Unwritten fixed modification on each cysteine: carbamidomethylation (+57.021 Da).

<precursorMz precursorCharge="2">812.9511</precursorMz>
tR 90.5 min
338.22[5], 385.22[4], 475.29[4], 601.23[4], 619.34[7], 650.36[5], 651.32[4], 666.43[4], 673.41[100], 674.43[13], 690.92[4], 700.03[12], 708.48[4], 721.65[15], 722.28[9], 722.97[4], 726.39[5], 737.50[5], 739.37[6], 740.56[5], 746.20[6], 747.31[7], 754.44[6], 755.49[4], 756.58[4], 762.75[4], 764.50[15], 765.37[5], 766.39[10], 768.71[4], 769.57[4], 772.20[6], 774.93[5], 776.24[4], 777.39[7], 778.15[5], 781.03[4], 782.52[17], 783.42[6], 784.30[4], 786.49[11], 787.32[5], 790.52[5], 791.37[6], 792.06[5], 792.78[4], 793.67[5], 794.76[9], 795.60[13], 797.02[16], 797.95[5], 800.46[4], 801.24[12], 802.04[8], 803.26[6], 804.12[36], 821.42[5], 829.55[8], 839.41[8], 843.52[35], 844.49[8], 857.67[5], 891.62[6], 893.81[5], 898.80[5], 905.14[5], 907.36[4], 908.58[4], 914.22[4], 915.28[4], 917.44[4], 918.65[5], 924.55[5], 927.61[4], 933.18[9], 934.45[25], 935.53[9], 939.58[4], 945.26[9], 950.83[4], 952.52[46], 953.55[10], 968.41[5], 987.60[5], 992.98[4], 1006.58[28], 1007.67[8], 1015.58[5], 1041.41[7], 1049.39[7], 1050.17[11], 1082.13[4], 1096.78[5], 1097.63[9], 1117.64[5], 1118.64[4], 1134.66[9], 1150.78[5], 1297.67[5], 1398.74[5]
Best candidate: ILTYQYGIPTSLQK
ID confidence: high, 99%
Modifications: none
Elemental formula: C76H121N17O22
Calculated mass: 1623.8872 Da
Matched intensity: 51%
Bonds covered: 8 of 13
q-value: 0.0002
Source protein: Trehalase (TREH, O43280)
Protein positions: 444-457
Observed mass: 1623.888 Da
Residues whose order the peaks leave open: P9-T10, S11-K14
Peaks accounted for:
mz,ion
673.41,y6
952.52,b8
804.12,prec-H2O(2+)
843.52,y8
1006.58,y9
934.45,b8-H2O
782.52,b6
764.50,b6-H2O
674.43,y6 iso1
700.03,y12(2+)
786.49,y7
953.55,b8 iso1
1134.66,y10
839.41,b7
844.49,y8 iso1
1007.67,y9 iso1
619.34,b5
783.42,b6 iso1
754.44,a6
1398.74,y12
787.32,y7 iso1
1150.78,b10
924.55,a8
1297.67,y11
1117.64,y10-NH3
821.42,b7-H2O
475.29,y4
1118.64,y10-NH3 iso1

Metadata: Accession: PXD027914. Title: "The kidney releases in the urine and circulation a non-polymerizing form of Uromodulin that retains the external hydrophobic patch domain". Sample from Homo sapiens. The sample: method: Orbitrap Fusion Lumos, trypsin digest, CID. Digestion enzyme: trypsin. Fragment ions were generated by CID. Low-resolution MS/MS; allow 0.5 m/z on fragment masses.